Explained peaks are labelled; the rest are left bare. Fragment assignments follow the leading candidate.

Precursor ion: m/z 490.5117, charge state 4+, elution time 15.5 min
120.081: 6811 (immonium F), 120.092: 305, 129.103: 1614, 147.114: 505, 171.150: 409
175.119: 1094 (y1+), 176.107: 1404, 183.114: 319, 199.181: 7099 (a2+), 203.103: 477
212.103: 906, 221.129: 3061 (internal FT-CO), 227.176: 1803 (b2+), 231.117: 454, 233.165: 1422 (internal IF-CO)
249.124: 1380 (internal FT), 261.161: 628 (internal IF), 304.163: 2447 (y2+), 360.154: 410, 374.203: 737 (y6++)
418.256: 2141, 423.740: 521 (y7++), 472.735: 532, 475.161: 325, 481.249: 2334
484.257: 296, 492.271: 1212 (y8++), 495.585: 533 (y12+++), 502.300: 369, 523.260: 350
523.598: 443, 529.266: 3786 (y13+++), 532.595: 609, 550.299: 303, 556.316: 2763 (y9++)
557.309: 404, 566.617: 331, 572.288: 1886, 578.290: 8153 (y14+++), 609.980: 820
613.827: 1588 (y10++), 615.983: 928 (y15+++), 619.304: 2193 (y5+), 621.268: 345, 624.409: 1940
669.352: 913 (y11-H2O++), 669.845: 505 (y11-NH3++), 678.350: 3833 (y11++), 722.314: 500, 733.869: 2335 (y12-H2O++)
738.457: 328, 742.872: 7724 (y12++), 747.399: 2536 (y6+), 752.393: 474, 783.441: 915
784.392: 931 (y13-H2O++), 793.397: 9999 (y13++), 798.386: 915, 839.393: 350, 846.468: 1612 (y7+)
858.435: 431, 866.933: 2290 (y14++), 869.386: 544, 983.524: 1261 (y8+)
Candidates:
1) IIFTEEDKHVKESVER - almost certain, 99%
Mods: none; Calculated mass: 1958.0109 Da; Protein match: tRNA (cytidine(56)-2'-O)-methyltransferase (MMP1425, Q6LXC7); Species: Methanococcus maripaludis; Neutral mass: 1958.018 Da; Order taken from the database: E12-V14

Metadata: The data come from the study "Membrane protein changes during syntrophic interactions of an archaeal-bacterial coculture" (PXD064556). Species listed for the study: Nitratidesulfovibrio vulgaris str. Hildenborough and Methanococcus maripaludis S2. Recorded for this sample: treatment: monoculture; material: whole cells; medium: CCMA medium, anaerobic, 37 °C; time: stationary phase. Proteins were proteolysed with trypsin. The mass spectrometer used was Orbitrap Exploris 480, with HCD as the fragmentation method.